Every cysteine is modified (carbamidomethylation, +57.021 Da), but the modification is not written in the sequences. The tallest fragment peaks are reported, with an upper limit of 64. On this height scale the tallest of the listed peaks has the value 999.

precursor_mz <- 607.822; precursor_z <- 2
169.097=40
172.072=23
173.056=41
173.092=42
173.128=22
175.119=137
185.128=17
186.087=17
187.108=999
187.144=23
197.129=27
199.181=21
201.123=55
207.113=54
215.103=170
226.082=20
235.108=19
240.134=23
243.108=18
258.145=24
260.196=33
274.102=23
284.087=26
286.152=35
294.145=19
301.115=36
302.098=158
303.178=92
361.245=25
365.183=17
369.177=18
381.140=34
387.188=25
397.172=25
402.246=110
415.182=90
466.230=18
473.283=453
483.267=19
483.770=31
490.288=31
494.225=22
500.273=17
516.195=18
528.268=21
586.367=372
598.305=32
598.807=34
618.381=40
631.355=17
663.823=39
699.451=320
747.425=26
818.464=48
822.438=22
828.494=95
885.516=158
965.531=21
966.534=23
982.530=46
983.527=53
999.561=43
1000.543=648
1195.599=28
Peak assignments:
y1 175.119
y2 303.178
y3 402.246
y4 473.283
y5 586.367
y6 699.451
y7 828.494
y8 885.516
y9 1000.543
b2 215.103
b5 516.195
y2-17 286.152
y9-18 982.530
a2 187.108
int. N[+0.9840]G 173.056
int. IA 185.128
int. N[+0.9840]GE-18 284.087
int. N[+0.9840]GE 302.098
int. N[+0.9840]GEL 415.182
y9-18 isotope 983.527
Interpretation: DVN[+0.9840]GELIAVQR
Assignment confidence: 0.99
Next best: none
Theoretical neutral mass: 1213.6303 Da
Matched intensity: 77%
Bond coverage: 9 of 10
Observed mass: 1213.629 Da

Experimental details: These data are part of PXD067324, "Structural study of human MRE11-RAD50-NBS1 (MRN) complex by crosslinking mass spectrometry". The sample derives from Homo sapiens. Crosslinking mass spectrometry of purified recombinant human MRE11-RAD50-NBS1 (MRN) complex bound to DNA in the presence of ATM, to support cryo-EM structural models of DNA end sensing. One crosslinked gel sample was injected twice with two stepped collision energy settings. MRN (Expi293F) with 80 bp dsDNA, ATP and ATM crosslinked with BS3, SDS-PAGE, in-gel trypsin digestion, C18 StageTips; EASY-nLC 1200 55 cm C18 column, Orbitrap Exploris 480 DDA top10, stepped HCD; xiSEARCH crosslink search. Sample details: material: purified recombinant MRN complex with ATM and DNA; strain: Expi293F (expression host); treatment: BS3 crosslinking with 80 bp dsDNA, ATP and ATM; extract: in-gel trypsin digest. Peptides were produced with trypsin as the protease. The experiment used Orbitrap Exploris 480 as its mass spectrometer. The peak lists were processed by MaxQuant, which moves fragments of known charge to their 1+ m/z.